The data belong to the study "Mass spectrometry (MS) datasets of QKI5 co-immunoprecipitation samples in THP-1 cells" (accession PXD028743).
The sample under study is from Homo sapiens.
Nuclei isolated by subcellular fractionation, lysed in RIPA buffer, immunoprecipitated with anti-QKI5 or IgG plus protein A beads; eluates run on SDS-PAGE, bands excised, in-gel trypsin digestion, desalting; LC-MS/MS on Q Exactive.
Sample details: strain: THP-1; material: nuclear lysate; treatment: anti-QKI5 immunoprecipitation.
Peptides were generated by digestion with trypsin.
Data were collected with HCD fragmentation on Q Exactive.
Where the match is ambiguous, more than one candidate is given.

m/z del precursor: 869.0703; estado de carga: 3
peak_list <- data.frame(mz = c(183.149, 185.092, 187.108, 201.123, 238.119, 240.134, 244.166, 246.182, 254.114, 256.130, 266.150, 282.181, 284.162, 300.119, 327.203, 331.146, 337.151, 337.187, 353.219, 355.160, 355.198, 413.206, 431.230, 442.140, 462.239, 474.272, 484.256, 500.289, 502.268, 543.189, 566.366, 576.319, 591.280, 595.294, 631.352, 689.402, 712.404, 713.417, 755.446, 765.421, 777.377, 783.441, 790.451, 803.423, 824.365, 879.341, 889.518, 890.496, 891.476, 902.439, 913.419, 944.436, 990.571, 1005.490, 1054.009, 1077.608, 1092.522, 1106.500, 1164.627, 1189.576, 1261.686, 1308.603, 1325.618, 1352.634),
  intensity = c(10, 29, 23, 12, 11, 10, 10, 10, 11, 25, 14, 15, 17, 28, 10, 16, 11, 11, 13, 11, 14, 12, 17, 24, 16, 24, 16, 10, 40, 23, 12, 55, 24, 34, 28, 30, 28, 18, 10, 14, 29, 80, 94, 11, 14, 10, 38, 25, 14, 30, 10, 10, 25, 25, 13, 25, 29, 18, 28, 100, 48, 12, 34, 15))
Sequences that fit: no peptide assigned